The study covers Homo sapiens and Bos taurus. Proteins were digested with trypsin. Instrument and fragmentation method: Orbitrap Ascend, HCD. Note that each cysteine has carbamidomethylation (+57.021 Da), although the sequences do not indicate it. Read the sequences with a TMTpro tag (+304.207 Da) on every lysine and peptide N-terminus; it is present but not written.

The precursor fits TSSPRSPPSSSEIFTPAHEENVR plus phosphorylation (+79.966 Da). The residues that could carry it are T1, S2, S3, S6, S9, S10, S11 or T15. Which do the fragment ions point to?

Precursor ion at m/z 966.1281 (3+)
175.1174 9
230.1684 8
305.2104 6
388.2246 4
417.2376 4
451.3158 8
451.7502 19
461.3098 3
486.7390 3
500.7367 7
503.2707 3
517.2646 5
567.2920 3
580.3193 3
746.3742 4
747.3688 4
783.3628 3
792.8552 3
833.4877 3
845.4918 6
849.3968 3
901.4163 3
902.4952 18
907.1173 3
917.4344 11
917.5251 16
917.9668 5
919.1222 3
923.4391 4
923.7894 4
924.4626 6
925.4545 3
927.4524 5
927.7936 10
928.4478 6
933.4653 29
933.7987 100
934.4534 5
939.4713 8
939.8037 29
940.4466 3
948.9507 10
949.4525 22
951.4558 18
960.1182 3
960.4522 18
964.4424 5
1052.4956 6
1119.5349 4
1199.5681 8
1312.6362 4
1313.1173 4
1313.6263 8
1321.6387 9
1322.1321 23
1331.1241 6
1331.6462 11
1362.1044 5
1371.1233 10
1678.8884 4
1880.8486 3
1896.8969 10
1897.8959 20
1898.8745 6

The modification is placed on S6, which gives TSSPRS[Phospho]PPSSSEIFTPAHEENVR. b5^2 at 417.2376 and b3 at 580.3193: consistent with S6, not with S3. Modification at S6 explains b6^2 at 500.7367, y17^2 at 948.9507 and y17 at 1896.8969; modification at S9 does not. The evidence from b5^2 at 417.2376 and b3 at 580.3193 fits S6 and not S2.

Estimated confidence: 99%
Interpreted peaks: y1 = 175.1174, cleaved tag = 305.2104, y3 = 388.2246, b5^2 = 417.2376, b6-H3PO4^2 = 451.7502, b6^2 = 500.7367, y4 = 517.2646, b3 = 580.3193, y6 = 783.3628, b12^2 = 792.8552, b13^2 = 849.3968, b6-H3PO4 = 902.4952, b15-H3PO4^2 = 924.4626, precursor-H3PO4^3 = 933.4653, y17-NH3^2 = 940.4466, y17^2 = 948.9507, y17^2 iso1 = 949.4525, y8 = 951.4558, precursor-H2O^3 = 960.1182, precursor-NH3^3 = 960.4522, b15-H2O^2 = 964.4424, y9 = 1052.4956, y10 = 1199.5681, b22-H3PO4^2 = 1312.6362, y17 = 1896.8969, y17 iso1 = 1897.8959